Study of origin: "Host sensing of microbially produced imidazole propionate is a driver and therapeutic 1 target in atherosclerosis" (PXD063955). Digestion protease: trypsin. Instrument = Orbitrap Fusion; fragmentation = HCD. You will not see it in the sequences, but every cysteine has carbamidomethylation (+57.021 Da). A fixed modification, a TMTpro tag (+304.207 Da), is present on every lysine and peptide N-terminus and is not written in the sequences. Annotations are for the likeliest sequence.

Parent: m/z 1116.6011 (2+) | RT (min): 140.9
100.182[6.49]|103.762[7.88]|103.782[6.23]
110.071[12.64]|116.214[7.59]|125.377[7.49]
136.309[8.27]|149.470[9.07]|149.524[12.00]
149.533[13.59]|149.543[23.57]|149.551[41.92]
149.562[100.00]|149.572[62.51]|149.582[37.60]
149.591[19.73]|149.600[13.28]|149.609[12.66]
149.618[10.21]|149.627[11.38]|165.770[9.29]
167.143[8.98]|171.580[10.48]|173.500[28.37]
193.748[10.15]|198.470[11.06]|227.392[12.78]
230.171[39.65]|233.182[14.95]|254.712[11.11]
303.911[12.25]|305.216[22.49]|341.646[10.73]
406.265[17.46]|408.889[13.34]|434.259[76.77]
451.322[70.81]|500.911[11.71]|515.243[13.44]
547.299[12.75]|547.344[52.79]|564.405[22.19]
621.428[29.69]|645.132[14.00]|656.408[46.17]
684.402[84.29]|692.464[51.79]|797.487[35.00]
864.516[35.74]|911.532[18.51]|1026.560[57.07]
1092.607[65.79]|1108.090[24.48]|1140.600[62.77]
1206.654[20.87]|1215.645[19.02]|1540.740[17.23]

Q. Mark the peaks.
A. 451.322 is y1, 564.405 is y2, 621.428 is y3, 692.464 is y4, 864.516 is y6, 1092.607 is y8, 1206.654 is y9, 434.259 is b1, 547.344 is b2, 684.402 is b3, 797.487 is b4, 911.532 is b5, 1026.560 is b6, 1140.600 is b7, 1540.740 is b11, 406.265 is a1, 656.408 is a3, 1108.090 is p-17^2+, 110.071 is H immonium, 305.216 is intact tag

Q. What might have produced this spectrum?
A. ELHLNDNPMGDAGLK
Assignment confidence: confident, 99%

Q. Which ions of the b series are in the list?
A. b1, b2, b3, b4, b5, b6, b7 and b11.

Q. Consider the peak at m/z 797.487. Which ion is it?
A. At m/z 797.487: b4, corresponding to the first 4 residues (ELHL), charge 1+.

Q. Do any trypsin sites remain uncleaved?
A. Count: 0.

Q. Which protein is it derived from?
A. Ribonuclease inhibitor (Rnh1, Q91VI7), residues 112 to 126.